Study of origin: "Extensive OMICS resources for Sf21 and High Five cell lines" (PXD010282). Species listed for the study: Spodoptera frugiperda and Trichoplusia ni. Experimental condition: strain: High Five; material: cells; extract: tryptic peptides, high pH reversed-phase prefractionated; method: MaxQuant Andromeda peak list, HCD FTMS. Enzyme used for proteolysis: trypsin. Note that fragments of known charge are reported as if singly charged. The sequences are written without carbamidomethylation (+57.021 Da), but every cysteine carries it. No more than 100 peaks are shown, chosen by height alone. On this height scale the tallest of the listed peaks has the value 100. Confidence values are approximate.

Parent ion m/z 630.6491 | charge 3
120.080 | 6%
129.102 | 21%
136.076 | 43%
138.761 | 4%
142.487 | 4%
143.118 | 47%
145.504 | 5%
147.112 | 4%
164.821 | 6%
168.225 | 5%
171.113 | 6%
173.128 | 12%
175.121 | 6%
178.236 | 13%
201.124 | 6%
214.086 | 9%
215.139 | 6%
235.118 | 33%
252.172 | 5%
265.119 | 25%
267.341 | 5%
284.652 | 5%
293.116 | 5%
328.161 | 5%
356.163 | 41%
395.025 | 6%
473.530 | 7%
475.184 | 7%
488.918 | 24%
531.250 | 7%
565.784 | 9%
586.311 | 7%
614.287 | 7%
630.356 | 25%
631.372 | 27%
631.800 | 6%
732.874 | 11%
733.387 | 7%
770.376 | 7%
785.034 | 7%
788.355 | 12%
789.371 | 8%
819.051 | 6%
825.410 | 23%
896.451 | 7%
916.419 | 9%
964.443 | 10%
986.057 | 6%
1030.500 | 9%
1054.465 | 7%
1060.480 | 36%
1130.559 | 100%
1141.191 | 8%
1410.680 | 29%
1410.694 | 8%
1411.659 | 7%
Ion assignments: 1130.559: y10, 356.163: b3, 825.410: y7, 565.784: y10(2+), 896.451: y8, 120.080: immonium F, 175.121: y1
Putative peptide: (-17.03)-QMLAPHVPHADLSTFSR
Chance of being right: 0.90
Calculated mass: 1888.9254 Da
Error: +0.0 ppm
Matched intensity: 25%
Cleavages seen: 5 of 16
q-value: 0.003
Stretches of unproven order: Q1-L3, A4-V7, P8-H9, D11-S16